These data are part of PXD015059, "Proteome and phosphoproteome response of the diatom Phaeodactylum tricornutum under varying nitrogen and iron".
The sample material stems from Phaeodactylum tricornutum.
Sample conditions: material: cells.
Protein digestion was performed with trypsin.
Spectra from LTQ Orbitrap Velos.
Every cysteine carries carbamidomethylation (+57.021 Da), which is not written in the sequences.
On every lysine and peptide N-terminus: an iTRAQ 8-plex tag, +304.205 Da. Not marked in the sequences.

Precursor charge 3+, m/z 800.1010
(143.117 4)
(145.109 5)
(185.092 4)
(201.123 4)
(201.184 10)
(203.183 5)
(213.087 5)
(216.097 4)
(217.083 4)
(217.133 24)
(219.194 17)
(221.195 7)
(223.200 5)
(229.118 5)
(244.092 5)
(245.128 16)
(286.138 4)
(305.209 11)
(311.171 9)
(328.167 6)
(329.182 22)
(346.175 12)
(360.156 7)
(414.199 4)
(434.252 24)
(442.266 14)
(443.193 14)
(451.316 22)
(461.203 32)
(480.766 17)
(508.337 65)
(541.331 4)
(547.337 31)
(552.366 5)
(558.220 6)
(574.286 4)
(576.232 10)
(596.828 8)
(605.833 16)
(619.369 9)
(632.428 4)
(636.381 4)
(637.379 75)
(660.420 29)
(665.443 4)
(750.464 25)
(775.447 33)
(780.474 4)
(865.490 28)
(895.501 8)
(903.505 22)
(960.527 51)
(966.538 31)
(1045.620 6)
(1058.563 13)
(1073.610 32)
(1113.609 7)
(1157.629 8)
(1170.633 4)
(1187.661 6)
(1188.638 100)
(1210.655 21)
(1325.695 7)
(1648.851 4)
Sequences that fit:
- ELLDQGIDPFTDIEGK, near certain, 99%
Modified residues: only the fixed ones; Theoretical neutral mass: 2397.2889 Da; Mass error: -3.2 ppm; Bond coverage: 15 of 15; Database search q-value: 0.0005; Protein: Uncharacterized protein (PHATRDRAFT_46281, B7G0P6); Protein positions: 238-253; Measured neutral mass: 2397.281 Da
Interpreted peaks: 451.316: y1; 508.337: y2; 637.379: y3; 750.464: y4; 865.490: y5; 966.538: y6; 1113.609: y7; 1210.655: y8; 605.833: y8^2+; 1325.695: y9; 434.252: b1; 547.337: b2; 660.420: b3; 775.447: b4; 903.505: b5; 960.527: b6; 1073.610: b7; 1188.638: b8; 619.369: y3-18; 596.828: y8-18^2+; 1170.633: b8-18; 632.428: a3; 1045.620: a7; 185.092: int. DP-28; 201.123: int. LD-28; 213.087: int. DP; 216.097: int. DQ-28; 217.083: int. TD; 217.133: int. PF-28; 229.118: int. LD; 244.092: int. DQ; 245.128: int. PF; 286.138: int. GID; 328.167: int. PFT-18; 346.175: int. PFT; 360.156: int. DPF; 414.199: int. LDQG; 461.203: int. DPFT; 574.286: int. PFTDI; 305.209: cleaved tag